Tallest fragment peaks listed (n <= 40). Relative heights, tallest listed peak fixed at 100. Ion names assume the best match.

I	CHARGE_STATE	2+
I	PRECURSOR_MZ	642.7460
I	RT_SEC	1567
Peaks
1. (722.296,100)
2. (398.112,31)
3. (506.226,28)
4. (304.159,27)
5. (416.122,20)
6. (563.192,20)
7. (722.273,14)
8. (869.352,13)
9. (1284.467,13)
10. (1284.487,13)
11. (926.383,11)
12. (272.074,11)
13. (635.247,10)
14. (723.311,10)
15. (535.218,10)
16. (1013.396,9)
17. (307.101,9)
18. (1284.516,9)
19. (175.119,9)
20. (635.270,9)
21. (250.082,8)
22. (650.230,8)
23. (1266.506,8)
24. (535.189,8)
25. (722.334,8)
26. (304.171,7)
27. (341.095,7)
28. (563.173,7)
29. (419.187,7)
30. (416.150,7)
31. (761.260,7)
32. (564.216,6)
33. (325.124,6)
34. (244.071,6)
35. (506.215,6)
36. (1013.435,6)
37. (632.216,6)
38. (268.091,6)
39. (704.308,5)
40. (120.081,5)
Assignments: {"175.119": "y1 +R", "304.159": "y2 +E", "419.187": "y3 +D", "506.226": "y4 +S", "635.270": "y5 +E", "722.296": "y6 +S", "869.352": "y7 +F", "926.383": "y8 +G", "1013.435": "y9 +S", "272.074": "b2 +[Gln->pyro-Glu]-QC[Carbamidomethyl]", "416.122": "b4 +SG", "563.192": "b5 +F", "650.230": "b6 +S", "341.095": "b3-H2O", "398.112": "b4-H2O", "632.216": "b6-H2O", "761.260": "b7-H2O", "244.071": "a2", "1284.487": "precursor", "120.081": "imm. F"}
Peptide candidates:
1) [Gln->pyro-Glu]-QC[Carbamidomethyl]SGFSESDER | 0.99
Modifications: cyclisation to pyroglutamate on the N-terminus and carbamidomethylation on C2 | Formula: C50H73N15O23S | Theoretical neutral mass: 1283.4724 Da | Bond coverage: 9 of 10 | Measured neutral mass: 1283.477 Da | Stretches of unproven order: Q1-C2

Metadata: Species sampled: Mus musculus. Digestion enzyme: trypsin. Instrument | TripleTOF 5600.